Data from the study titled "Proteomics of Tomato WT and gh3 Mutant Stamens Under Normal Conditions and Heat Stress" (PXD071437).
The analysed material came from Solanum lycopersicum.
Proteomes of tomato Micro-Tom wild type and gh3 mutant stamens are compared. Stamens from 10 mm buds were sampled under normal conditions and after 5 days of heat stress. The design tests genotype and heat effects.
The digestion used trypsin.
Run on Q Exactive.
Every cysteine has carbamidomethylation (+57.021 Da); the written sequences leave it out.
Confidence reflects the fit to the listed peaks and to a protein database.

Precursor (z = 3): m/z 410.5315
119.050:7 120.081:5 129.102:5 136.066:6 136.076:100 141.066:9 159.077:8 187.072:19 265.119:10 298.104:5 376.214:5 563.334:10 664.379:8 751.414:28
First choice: YEGESTYRPK, 0.90
Mods: none
Molecular formula: C54H80N14O19
Calculated monoisotopic mass: 1228.5724 Da
Precursor error: +0.2 ppm
Bonds covered: 3 of 9
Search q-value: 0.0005
Organism: Solanum lycopersicum
Measured neutral mass: 1228.573 Da
Stretches of unproven order: Y1-E4, Y7-K10
Interpreted peaks:
563.334,y4
664.379,y5
751.414,y6
376.214,y6^2
129.102,y1-H2O
265.119,a2
159.077,EG-CO internal
187.072,EG internal
136.076,Imm-Y